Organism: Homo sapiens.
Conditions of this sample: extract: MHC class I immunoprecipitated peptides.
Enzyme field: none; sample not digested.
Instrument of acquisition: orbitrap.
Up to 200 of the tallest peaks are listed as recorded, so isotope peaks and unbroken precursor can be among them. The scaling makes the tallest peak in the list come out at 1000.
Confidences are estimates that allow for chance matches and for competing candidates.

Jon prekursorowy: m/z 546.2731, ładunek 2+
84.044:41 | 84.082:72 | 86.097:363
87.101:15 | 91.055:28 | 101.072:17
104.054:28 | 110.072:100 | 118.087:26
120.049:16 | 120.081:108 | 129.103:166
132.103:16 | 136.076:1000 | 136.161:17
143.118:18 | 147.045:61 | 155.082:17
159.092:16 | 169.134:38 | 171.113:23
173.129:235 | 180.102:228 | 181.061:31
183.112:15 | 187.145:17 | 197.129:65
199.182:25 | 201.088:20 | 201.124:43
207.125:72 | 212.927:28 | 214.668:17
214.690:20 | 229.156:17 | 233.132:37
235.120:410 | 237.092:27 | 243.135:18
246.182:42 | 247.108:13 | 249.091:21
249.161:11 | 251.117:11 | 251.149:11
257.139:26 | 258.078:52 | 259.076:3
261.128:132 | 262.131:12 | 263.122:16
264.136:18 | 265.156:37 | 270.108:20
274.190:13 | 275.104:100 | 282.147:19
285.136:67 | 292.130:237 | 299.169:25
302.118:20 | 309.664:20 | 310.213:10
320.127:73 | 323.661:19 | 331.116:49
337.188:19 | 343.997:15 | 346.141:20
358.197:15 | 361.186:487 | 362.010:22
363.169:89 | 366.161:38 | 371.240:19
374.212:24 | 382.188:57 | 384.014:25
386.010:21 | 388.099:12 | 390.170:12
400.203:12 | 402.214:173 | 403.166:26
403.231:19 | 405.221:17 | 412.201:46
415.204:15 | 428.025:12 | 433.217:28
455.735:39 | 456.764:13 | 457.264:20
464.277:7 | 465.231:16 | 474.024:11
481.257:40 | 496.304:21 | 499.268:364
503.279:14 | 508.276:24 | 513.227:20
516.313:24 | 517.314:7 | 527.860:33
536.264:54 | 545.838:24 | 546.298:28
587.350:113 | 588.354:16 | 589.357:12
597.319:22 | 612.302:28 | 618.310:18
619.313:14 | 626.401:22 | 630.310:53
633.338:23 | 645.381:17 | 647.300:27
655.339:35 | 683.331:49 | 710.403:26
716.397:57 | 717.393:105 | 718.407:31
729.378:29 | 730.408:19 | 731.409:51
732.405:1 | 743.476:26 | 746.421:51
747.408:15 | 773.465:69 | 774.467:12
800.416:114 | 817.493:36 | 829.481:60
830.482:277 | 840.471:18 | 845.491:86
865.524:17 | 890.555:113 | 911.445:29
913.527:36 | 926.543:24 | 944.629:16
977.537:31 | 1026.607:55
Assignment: YQAVMPHFV (firm, 99%)
Modified residues: none
Intensity explained: 33%
Cleavages seen: 7 of 8
Observed mass: 1090.532 Da
Order taken from the database: Y1-Q2
Labelled peaks:
m/z 118.087: y1+
m/z 265.156: y2+
m/z 402.214: y3+
m/z 499.268: y4+
m/z 630.310: y5+
m/z 729.378: y6+
m/z 800.416: y7+
m/z 292.130: b2+
m/z 363.169: b3+
m/z 481.257: y4-H2O+
m/z 911.445: y8-NH3+
m/z 275.104: b2-NH3+
m/z 346.141: b3-NH3+
m/z 264.136: a2+
m/z 366.161: MPH internal
m/z 382.188: PHF internal
m/z 465.231: VMPH internal
m/z 513.227: MPHF internal
m/z 84.044: imm Q-NH3
m/z 101.072: imm Q
m/z 104.054: imm M
m/z 110.072: imm H
m/z 120.081: imm F
m/z 136.076: imm Y